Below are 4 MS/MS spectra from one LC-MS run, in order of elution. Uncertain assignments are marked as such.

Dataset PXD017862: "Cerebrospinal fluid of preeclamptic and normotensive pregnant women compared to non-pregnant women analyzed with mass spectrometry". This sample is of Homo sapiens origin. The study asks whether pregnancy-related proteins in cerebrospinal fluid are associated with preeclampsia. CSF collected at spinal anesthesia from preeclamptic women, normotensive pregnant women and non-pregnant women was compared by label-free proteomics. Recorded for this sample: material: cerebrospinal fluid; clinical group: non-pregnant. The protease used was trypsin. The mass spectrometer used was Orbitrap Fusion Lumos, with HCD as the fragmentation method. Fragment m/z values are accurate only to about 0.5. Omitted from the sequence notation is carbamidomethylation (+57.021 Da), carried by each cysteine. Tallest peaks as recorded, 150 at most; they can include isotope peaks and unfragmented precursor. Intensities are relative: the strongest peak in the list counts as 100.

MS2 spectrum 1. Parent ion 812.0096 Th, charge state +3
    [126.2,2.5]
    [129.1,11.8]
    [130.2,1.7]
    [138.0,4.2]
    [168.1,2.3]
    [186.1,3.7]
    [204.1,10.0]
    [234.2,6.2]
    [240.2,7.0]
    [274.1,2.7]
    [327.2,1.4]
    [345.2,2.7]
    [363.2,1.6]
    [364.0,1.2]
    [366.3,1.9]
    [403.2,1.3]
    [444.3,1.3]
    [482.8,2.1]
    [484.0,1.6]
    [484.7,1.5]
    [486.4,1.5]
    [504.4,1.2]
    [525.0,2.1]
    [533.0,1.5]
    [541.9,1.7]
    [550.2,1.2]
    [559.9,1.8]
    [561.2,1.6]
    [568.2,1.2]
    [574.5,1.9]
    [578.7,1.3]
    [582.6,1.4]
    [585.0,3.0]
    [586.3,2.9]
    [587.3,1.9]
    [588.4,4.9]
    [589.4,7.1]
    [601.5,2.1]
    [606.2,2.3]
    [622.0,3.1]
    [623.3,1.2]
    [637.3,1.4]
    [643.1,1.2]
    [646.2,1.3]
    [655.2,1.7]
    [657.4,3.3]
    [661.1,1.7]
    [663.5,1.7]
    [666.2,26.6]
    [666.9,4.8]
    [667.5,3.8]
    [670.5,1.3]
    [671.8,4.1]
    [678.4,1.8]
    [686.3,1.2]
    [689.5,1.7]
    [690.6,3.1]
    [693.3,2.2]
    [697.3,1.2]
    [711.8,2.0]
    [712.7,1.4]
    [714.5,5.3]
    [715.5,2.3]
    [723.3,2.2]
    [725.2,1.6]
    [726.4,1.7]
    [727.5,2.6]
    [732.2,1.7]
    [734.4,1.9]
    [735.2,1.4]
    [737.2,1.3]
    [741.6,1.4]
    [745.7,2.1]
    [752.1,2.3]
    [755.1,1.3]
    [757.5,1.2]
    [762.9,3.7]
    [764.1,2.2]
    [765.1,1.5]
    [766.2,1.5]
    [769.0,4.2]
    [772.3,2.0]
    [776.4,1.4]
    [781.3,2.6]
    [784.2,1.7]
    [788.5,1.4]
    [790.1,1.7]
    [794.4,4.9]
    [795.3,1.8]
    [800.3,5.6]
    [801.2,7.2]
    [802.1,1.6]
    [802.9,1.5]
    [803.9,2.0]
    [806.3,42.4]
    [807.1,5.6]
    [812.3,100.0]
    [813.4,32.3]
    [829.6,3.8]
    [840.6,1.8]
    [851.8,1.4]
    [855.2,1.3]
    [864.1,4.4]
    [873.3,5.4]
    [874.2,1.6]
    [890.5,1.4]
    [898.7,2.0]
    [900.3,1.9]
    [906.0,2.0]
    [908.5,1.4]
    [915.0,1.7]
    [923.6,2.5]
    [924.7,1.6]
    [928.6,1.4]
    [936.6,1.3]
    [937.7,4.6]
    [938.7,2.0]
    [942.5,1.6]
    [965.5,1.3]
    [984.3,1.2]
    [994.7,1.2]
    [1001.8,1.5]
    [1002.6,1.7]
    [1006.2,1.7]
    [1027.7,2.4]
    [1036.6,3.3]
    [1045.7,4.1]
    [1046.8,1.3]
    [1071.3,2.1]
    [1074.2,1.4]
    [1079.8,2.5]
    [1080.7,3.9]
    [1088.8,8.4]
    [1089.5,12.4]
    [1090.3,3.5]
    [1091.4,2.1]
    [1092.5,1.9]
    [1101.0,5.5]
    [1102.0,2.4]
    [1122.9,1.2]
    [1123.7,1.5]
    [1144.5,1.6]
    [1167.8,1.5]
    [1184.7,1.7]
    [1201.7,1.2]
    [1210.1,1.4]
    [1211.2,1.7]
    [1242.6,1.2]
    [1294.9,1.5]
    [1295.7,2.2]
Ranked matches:
1. EKSSQESGEETGSQ[Deamidated]ENHPQ[Deamidated]ESK (prob. 0.40)
2. EKSSQ[Deamidated]ESGEETGSQENHPQ[Deamidated]ESK (prob. 0.30)
3. EKSSQESGEETGSQEN[Deamidated]HPQ[Deamidated]ESK (prob. 0.05)
Interpreted peaks, assuming the first:
mz,ion
234.2,y2
363.2,y3
589.4,y5
1242.6,y11
801.2,y14++
829.6,y15++
873.3,y16++
937.7,y17++
1045.7,y19++
1088.8,y20++
776.4,b7
1101.0,b20++
129.1,y1-H2O
240.2,b2-H2O
806.3,parent-H2O+++

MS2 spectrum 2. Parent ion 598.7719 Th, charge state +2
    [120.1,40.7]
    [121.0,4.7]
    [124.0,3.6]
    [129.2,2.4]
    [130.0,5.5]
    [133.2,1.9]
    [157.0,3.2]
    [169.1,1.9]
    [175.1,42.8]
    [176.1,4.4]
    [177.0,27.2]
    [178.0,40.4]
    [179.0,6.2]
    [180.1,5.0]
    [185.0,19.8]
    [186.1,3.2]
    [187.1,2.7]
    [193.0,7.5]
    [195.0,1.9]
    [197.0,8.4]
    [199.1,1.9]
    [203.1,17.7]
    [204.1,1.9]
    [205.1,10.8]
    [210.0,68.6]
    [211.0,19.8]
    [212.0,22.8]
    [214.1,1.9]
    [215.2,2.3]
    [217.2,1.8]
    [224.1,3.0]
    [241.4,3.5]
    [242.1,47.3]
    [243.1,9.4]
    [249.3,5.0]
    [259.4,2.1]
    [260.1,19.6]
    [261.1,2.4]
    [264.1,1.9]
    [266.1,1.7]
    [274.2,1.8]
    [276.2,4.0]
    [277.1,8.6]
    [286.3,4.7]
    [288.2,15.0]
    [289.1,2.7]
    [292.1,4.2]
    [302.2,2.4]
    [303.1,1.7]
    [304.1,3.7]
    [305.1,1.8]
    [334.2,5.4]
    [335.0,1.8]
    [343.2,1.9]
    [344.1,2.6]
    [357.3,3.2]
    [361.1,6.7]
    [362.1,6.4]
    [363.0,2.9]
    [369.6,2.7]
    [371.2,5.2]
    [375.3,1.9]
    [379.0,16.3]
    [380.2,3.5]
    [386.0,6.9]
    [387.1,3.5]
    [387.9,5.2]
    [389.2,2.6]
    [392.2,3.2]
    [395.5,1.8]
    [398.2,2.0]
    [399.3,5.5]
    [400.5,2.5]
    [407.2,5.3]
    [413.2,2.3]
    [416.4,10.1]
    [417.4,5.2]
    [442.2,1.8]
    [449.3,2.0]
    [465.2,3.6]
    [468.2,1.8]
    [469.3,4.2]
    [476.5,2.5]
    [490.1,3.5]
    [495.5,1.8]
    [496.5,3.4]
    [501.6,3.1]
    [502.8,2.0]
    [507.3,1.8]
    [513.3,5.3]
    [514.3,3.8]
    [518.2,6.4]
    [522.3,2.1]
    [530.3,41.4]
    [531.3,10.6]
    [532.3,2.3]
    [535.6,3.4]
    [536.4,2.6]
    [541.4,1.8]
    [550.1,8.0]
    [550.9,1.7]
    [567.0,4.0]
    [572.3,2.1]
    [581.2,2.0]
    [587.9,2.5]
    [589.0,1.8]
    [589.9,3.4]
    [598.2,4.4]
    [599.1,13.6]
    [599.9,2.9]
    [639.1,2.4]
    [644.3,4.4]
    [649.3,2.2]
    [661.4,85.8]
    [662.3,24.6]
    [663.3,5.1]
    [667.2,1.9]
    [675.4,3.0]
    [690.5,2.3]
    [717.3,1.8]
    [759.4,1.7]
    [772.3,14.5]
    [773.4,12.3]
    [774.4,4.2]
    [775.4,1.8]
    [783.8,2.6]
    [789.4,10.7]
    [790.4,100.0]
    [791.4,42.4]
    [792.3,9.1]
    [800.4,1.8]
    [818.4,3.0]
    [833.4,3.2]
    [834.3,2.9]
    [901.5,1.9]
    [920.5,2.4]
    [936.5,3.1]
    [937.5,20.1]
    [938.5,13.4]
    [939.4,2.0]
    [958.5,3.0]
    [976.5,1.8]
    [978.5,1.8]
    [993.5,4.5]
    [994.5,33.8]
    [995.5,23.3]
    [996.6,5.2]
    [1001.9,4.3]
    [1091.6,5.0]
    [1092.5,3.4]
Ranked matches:
1. DSGFQ[Deamidated]MNQLR (prob. 0.85)
PTMs: deamidation on Q5; Formula: C49H77N15O18S; Calculated mass: 1195.5292 Da; Mass error: +0.1 ppm
Interpreted peaks:
mz,ion
288.2,y2
416.4,y3
530.3,y4
661.4,y5
790.4,y6
937.5,y7
994.5,y8
203.1,b2
260.1,b3
407.2,b4
513.3,y4-NH3
644.3,y5-NH3
772.3,y6-H2O
920.5,y7-NH3
185.0,b2-H2O
242.1,b3-H2O
389.2,b4-H2O
518.2,b5-H2O
649.3,b6-H2O
175.1,y1 or a2
120.1,F immonium
531.3,y4 13C
662.3,y5 13C
791.4,y6 13C
938.5,y7 13C
995.5,y8 13C

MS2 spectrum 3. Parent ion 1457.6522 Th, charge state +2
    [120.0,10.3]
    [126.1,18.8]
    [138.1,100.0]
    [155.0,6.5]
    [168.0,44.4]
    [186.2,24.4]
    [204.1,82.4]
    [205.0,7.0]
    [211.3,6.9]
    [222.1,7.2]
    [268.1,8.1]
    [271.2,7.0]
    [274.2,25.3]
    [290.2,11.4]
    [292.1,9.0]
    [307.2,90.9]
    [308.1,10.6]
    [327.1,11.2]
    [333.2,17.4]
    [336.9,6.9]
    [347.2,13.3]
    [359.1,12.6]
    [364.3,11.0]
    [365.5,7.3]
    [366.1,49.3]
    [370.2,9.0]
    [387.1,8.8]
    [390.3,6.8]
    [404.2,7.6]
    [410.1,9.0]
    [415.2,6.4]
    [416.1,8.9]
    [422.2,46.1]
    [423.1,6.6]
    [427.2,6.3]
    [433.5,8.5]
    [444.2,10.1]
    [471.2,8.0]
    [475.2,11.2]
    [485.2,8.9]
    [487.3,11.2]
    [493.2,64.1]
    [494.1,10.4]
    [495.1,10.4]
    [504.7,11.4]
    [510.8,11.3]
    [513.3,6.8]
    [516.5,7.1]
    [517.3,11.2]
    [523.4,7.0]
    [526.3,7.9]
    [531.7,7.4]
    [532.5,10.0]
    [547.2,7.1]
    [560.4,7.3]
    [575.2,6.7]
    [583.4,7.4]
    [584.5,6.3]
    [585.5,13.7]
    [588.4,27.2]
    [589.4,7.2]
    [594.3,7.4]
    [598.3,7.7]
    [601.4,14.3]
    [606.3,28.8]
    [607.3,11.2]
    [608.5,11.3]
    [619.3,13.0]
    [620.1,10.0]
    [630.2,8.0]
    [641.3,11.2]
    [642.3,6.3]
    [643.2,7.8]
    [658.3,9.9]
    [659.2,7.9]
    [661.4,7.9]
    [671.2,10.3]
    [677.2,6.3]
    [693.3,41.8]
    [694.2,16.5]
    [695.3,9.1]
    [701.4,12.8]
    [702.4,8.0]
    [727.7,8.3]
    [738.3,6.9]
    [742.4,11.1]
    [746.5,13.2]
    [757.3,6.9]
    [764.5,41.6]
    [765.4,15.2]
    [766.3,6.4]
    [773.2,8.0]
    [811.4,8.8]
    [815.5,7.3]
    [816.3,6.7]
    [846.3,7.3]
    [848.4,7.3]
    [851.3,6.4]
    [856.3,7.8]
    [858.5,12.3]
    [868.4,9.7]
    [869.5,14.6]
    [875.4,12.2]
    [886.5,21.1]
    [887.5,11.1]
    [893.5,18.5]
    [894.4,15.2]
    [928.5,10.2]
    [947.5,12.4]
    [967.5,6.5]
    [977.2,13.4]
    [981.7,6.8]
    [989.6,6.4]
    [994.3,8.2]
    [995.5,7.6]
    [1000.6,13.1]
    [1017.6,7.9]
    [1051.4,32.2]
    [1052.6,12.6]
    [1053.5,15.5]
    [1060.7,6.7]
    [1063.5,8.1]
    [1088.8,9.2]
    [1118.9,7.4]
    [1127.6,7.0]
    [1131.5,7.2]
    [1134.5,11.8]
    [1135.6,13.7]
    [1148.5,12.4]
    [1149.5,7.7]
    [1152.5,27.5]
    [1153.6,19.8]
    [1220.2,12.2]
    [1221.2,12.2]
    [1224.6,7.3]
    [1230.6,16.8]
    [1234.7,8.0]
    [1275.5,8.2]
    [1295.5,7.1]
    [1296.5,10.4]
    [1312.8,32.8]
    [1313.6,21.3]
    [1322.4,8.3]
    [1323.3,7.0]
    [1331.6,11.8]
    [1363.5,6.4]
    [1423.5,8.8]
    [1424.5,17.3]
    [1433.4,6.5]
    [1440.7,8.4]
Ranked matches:
1. AAFGQGSGPIMLDEVQCTGTEASLADCK at M+1 (prob. 0.50)
2. AAFGQGSGPIMLDEVQ[Deamidated]CTGTEASLADCK (prob. 0.30)
Interpreted peaks, assuming the first:
mz,ion
307.2,y2
422.2,y3
493.2,y4
606.3,y5
693.3,y6
764.5,y7
893.5,y8
994.3,y9
1051.4,y10
1152.5,y11
1440.7,y13
1220.2,y23++
1312.8,y25++
290.2,b3
347.2,b4
475.2,b5
619.3,b7
886.5,b10
1017.6,b11
404.2,y3-H2O
875.4,y8-H2O
1134.5,y11-H2O
1295.5,y12-NH3
601.4,b7-H2O
658.3,b8-H2O
868.4,b10-H2O
869.5,b10-NH3
1000.6,b11-NH3
858.5,a10
120.0,F immonium
423.1,y3 13C
494.1,y4 13C
607.3,y5 13C
694.2,y6 13C
765.4,y7 13C
887.5,b10 13C
1052.6,y10 13C
1153.6,y11 13C

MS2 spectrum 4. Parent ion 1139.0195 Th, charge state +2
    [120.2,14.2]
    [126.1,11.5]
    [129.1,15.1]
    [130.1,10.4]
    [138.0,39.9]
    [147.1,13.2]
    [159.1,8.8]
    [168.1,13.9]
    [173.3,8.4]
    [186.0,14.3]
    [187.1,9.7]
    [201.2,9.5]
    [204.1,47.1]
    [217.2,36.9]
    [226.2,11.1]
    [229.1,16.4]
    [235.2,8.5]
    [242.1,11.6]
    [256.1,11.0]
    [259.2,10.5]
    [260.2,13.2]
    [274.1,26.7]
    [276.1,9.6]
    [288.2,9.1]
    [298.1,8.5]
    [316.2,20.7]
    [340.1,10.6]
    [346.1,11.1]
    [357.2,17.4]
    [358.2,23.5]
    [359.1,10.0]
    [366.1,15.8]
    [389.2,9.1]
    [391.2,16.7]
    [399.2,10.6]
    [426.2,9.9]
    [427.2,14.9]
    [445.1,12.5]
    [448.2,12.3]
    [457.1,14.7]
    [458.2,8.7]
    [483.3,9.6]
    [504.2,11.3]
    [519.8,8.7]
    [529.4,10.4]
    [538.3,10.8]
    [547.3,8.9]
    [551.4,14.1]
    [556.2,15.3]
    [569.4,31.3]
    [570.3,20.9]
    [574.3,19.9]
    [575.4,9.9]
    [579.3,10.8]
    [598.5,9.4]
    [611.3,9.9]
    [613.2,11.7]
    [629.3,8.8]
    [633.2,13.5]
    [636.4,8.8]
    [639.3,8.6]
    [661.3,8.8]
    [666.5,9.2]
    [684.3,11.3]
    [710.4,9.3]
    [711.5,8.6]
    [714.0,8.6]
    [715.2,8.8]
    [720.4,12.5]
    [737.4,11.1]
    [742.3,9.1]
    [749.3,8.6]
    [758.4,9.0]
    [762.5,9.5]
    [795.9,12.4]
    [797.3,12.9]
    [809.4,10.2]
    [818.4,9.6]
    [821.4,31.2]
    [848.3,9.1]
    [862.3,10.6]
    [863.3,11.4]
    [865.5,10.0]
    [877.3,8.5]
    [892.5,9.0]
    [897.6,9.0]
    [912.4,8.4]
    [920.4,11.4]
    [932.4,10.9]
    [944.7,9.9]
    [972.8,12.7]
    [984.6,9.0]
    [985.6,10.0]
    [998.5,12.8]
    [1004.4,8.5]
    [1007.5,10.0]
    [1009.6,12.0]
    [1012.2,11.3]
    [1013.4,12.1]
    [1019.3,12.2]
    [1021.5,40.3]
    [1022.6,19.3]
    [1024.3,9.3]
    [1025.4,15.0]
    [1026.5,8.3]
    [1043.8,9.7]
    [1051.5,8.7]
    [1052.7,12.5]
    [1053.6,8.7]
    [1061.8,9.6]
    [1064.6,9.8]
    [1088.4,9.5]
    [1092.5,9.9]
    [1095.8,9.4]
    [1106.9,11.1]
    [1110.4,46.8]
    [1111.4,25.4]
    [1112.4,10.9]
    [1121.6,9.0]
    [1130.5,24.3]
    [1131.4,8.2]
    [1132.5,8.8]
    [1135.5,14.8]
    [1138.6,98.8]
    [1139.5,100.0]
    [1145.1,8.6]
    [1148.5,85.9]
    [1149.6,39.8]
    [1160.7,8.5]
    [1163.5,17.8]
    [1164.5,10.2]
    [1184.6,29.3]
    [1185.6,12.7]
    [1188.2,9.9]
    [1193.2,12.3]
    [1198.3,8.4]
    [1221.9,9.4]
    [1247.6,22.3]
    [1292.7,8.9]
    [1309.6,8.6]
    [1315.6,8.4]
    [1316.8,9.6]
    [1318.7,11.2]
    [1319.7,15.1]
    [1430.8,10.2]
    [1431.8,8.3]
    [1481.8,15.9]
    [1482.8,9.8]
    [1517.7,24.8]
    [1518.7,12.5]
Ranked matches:
1. SEVEEWSDMYTVTSQ[Deamidated]LMLK (prob. 0.99)
PTMs: deamidation on Q15; Formula: C99H153N21O36S2; Calculated mass: 2276.0229 Da; Mass error: +0.7 ppm
Interpreted peaks:
mz,ion
147.1,y1
260.2,y2
391.2,y3
504.2,y4
720.4,y6
821.4,y7
1021.5,y9
1184.6,y10
1315.6,y11
1430.8,y12
1517.7,y13
217.2,b2
316.2,b3
445.1,b4
574.3,b5
129.1,y1-H2O
298.1,b3-H2O
427.2,b4-H2O
556.2,b5-H2O
742.3,b6-H2O
288.2,a3
159.1,W immonium
575.4,b5 13C
1022.6,y9 13C
1185.6,y10 13C
1431.8,y12 13C
1518.7,y13 13C